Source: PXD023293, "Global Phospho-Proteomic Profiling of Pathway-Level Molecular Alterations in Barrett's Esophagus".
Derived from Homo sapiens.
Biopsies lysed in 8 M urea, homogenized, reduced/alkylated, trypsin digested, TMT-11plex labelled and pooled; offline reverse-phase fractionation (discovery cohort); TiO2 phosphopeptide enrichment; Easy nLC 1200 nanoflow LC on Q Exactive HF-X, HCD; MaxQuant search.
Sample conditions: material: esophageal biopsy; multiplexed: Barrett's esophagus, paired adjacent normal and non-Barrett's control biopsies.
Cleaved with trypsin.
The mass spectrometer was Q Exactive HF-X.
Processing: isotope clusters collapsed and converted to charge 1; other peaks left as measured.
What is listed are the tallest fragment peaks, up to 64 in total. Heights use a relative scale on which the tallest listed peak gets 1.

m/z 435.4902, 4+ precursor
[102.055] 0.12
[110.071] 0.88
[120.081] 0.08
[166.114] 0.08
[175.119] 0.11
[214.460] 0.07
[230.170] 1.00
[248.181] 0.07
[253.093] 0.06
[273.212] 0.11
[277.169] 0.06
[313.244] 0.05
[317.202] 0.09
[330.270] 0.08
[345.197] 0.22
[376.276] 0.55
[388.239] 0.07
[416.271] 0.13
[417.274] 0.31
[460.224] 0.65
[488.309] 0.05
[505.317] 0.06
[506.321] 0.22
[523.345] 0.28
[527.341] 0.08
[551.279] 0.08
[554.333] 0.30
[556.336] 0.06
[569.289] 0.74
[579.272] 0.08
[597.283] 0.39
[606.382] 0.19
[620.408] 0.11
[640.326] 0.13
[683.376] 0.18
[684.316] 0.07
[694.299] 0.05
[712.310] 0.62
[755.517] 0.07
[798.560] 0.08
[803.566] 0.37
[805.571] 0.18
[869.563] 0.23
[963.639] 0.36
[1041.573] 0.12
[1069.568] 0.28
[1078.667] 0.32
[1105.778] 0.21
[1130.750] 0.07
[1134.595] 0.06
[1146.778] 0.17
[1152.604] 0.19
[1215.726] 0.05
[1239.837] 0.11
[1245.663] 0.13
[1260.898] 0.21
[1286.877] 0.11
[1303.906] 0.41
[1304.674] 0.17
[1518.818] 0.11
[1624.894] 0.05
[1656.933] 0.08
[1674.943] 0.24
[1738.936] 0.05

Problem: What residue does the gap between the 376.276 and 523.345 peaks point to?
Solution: Measured gap 147.069 versus residue mass 147.068: a match to phenylalanine (F).

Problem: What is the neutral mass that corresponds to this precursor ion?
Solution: 1737.932 Da, obtained as 4 × (m/z − 1.00728).

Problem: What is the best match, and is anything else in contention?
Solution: [TMT6plex]-DDHDK[TMT6plex]M[Oxidation]FK[TMT6plex]
Confidence in the match: near certain, 99%
Next best: none found

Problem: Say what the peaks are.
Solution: {"immonium H": 110.071, "immonium F": 120.081, "whole tag": 230.170, "a1": 317.202, "b1": 345.197, "y1": 376.276, "b2": 460.224, "y2-NH3": 506.321, "y2": 523.345, "a3": 569.289, "b3-H2O": 579.272, "b3": 597.283, "y3-CH4SO": 606.382, "a4": 684.316, "b4-H2O": 694.299, "b4": 712.310, "y4-CH4SO": 963.639, "a5": 1041.573, "b5": 1069.568, "y5-CH4SO": 1078.667, "b6-CH4SO": 1152.604, "y6-CH4SO": 1215.726, "prec": 1738.936}

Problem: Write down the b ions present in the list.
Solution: b1, b2, b3, b4 and b5.

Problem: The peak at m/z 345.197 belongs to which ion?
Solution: Identity of m/z 345.197: b1 - the first residue (D), charge 1+.